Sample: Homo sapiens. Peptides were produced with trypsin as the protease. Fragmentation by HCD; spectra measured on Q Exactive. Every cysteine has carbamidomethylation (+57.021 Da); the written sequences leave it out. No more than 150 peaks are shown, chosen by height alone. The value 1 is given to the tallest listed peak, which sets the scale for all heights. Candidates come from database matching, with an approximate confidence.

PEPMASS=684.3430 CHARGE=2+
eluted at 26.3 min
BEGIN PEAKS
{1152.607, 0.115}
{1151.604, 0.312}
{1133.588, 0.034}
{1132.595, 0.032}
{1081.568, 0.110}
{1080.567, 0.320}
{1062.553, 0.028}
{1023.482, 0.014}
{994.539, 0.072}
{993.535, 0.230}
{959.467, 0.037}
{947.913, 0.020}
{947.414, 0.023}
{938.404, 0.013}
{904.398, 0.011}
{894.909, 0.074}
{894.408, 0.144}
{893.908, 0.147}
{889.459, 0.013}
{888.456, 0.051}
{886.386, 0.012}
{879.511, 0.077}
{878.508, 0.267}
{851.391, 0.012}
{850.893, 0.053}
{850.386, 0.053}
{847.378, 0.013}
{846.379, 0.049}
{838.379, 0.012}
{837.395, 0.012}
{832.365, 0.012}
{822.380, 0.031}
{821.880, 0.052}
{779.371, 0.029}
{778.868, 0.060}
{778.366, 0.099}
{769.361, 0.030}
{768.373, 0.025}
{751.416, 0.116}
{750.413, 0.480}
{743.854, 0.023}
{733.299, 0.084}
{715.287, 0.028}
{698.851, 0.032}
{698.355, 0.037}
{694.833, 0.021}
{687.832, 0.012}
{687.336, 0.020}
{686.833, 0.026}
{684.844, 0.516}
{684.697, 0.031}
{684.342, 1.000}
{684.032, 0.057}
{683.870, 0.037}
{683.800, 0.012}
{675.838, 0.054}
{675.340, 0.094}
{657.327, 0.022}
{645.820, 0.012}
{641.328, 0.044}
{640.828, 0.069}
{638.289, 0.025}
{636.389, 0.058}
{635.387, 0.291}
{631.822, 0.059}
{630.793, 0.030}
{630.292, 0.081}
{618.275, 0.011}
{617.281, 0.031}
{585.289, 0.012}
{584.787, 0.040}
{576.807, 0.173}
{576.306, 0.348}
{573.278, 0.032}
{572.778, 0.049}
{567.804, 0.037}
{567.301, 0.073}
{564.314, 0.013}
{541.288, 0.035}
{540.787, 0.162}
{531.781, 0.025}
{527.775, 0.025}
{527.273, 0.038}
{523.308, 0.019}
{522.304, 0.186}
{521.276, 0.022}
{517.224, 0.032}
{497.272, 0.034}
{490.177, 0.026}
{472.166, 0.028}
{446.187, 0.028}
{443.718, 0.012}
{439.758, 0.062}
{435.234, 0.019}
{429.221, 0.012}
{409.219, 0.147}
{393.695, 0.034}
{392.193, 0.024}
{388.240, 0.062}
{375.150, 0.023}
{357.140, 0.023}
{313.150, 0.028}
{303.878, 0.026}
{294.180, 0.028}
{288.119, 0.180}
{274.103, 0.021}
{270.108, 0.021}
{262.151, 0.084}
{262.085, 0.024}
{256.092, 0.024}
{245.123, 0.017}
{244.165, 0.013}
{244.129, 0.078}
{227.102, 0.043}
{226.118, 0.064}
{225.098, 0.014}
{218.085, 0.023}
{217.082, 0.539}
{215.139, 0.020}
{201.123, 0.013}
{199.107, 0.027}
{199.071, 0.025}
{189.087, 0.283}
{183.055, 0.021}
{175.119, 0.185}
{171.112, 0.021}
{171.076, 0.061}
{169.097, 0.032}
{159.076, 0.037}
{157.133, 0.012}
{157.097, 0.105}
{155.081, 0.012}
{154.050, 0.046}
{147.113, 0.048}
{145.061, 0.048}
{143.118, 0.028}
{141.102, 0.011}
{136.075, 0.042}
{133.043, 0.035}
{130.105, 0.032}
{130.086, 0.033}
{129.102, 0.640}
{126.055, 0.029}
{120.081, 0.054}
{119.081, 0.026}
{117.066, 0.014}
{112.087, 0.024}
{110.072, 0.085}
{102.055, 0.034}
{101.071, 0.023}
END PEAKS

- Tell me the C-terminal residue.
  Arginine (R)

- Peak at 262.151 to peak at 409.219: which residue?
  It works out to 147.068, which fits phenylalanine (F) (residue mass 147.068).

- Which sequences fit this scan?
  SEASDKDILFSR (very strong)

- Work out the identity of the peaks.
  684.342 -> precursor++, 217.082 -> b2, 684.844 -> precursor++ isotope, 750.413 -> y6, 576.306 -> y10++, 1080.567 -> y9, 1151.604 -> y10, 635.387 -> y5, 189.087 -> a2, 878.508 -> y7, 993.535 -> y8, 522.304 -> y4, 175.119 -> y1, 288.119 -> b3, 576.807 -> y10++ isotope, 540.787 -> y9++, 409.219 -> y3, 751.416 -> y6 isotope, 1152.607 -> y10 isotope, 1081.568 -> y9 isotope, 675.340 -> precursor-H2O++, 262.151 -> y2, 733.299 -> b7, 244.129 -> internal DK, 879.511 -> y7 isotope, 567.301 -> y10-H2O++, 994.539 -> y8 isotope, 640.828 -> y11++, 439.758 -> y7++, 631.822 -> y11-H2O++, 636.389 -> y5 isotope, 675.838 -> precursor-H2O++ isotope, 120.081 -> F immonium, 846.379 -> b8, 641.328 -> y11++ isotope, 567.804 -> y10-H2O++ isotope, 159.076 -> internal AS, 959.467 -> b9, 541.288 -> y9++ isotope, 1133.588 -> y10-H2O, 497.272 -> y8++, 102.055 -> E immonium, 715.287 -> b7-H2O, 446.187 -> internal SDKD, 472.166 -> b5-H2O, 1062.553 -> y9-H2O, 490.177 -> b5, 199.071 -> b2-H2O, 531.781 -> y9-H2O++, 256.092 -> internal ASD-H2O, 112.087 -> R-NH3 immonium, 392.193 -> y3-NH3, 357.140 -> b4-H2O, 375.150 -> b4, 218.085 -> b2 isotope, 274.103 -> internal ASD, 270.108 -> b3-H2O, 523.308 -> y4 isotope, 245.123 -> y2-NH3, 847.378 -> b8 isotope, 618.275 -> b6

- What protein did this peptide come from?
  Isoform 6 of Titin (TTN, Q8WZ42-6), residues 3734 to 3745.